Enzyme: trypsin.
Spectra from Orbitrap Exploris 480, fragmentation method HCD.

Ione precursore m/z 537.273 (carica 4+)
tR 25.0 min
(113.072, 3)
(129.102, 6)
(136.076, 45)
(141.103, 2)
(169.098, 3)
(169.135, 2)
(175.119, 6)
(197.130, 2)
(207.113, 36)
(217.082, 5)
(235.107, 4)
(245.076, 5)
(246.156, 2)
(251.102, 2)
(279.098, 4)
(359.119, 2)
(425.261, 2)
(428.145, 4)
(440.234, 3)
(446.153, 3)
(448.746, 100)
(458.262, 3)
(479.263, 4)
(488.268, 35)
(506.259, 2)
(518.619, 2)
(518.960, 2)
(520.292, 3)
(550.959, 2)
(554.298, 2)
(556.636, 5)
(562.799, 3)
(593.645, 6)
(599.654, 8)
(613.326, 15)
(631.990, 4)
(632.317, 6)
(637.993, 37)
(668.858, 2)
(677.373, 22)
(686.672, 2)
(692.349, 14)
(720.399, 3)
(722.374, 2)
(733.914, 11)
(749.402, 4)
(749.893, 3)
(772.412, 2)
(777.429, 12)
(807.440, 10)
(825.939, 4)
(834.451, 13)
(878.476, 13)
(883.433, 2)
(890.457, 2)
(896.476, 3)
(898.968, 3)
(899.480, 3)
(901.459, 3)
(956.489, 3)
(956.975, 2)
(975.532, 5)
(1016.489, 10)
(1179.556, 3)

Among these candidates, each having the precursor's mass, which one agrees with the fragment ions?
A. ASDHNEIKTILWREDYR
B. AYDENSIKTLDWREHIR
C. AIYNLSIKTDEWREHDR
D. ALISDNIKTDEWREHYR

Answer: B

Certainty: 99%
Interpreted peaks:
| m/z | ion |
|---|---|
| 175.119 | y1 |
| 425.261 | y3 |
| 554.298 | y4 |
| 896.476 | y6 |
| 448.746 | y6++ |
| 506.259 | y7++ |
| 562.799 | y8++ |
| 613.326 | y9++ |
| 677.373 | y10++ |
| 733.914 | y11++ |
| 777.429 | y12++ |
| 518.619 | y12+++ |
| 834.451 | y13++ |
| 556.636 | y13+++ |
| 898.968 | y14++ |
| 599.654 | y14+++ |
| 956.489 | y15++ |
| 637.993 | y15+++ |
| 692.349 | y16+++ |
| 235.107 | b2 |
| 878.476 | y6-H2O |
| 440.234 | y6-NH3++ |
| 668.858 | y10-NH3++ |
| 825.939 | y13-NH3++ |
| 890.457 | y14-NH3++ |
| 207.113 | a2 |
| 217.082 | DE-CO internal |
| 245.076 | DE internal |
| 251.102 | YD-CO internal |
| 279.098 | YD internal |
| 359.119 | DEN internal |
| 446.153 | DENS internal |
| 458.262 | KTLD internal |
| 136.076 | Y immonium |